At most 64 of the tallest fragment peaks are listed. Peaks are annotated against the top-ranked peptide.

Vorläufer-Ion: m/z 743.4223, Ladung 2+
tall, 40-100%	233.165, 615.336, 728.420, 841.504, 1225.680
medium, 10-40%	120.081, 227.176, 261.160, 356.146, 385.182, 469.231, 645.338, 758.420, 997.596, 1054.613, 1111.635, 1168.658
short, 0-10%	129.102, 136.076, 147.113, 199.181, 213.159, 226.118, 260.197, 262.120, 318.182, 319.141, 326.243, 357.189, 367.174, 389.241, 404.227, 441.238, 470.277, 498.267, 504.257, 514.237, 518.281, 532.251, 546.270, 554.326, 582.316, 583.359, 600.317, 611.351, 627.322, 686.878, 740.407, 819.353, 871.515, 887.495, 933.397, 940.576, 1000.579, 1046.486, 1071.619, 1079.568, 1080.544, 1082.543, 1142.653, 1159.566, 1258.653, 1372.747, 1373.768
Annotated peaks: 147.113 (y1), 260.197 (y2), 389.241 (y3), 518.281 (y4), 615.336 (y5), 728.420 (y6), 841.504 (y7), 940.576 (y8), 997.596 (y9), 1054.613 (y10), 1111.635 (y11), 1168.658 (y12), 1225.680 (y13), 1372.747 (y14), 686.878 (y14++), 261.160 (b2), 318.182 (b3), 546.270 (b7), 645.338 (b8), 758.420 (b9), 871.515 (b10), 129.102 (y1-H2O), 357.189 (b4-H2O), 627.322 (b8-H2O), 740.407 (b9-H2O), 233.165 (a2), 199.181 (int IL-CO), 213.159 (int VI), 227.176 (int IL), 262.120 (int FGG), 319.141 (int FGGG), 326.243 (int VIL), 356.146 (int PEE), 469.231 (int LPEE), 120.081 (immonium F)
Match: IFGGGGGVILPEEIK
Est. probability: 0.99
Also possible: n/a
Intensity explained: 78% | Protein match: Fused isobutyryl-CoA mutase (icmF, F0RHS9) | Position in protein: 97-111 | Measured neutral mass: 1484.830 Da | Residues whose order the peaks leave open: none

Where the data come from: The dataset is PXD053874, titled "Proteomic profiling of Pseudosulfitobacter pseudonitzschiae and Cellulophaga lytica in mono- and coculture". Species listed for the study: Cellulophaga lytica and Pseudosulfitobacter pseudonitzschiae. Experimental condition: material: cells from agar colonies; medium: RMAR agar (1.2% agar). The peptides result from digestion with trypsin. Fragmentation was carried out by HCD, with Orbitrap Exploris 480 as the instrument.